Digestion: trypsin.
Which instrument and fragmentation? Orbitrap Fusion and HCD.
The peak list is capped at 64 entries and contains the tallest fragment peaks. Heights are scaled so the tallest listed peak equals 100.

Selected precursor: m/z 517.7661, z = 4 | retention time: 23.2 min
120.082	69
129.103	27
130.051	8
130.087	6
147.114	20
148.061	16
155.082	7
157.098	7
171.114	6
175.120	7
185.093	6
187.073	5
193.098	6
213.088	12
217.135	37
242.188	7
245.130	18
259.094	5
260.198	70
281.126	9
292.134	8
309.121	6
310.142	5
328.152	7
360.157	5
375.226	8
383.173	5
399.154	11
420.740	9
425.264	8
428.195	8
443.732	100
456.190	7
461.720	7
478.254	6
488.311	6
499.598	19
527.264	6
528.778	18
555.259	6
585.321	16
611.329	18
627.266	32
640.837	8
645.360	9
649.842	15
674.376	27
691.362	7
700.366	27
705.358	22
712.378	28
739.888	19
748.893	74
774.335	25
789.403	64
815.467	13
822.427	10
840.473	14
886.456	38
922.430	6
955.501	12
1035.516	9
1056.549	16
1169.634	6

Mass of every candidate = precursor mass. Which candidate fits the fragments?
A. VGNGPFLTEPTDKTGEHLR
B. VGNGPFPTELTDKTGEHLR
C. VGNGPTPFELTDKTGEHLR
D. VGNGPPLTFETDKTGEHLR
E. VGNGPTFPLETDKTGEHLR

VGNGPFPTELTDKTGEHLR, option B. b and y ions matched: 14 for A, 18 for B, 15 for C, 12 for D and 13 for E.

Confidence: 0.99
Labelled peaks: y1 175.12, y3 425.26, y5 611.33, y6 712.38, y7 840.47, y7²⁺ 420.74, y8 955.50, y8²⁺ 478.25, y9 1056.55, y9²⁺ 528.78, y10 1169.63, y10²⁺ 585.32, y11²⁺ 649.84, y12²⁺ 700.37, y13²⁺ 748.89, y13³⁺ 499.60, y14²⁺ 822.43, b2 157.10, y11-H2O²⁺ 640.84, y12-H2O²⁺ 691.36, y13-H2O²⁺ 739.89, b6-NH3 555.26, a2 129.10, internal PTE-H2O 310.14, internal PTE 328.15, Imm-F 120.08
Looks chimeric with: FPDGEIDLK (2+, m/z 517.26): y1 147.11, b2 245.13, y2 260.20, b3 360.16, y3 375.23, y4 488.31, y6 674.38, b7 774.34, y7 789.40, y8 886.46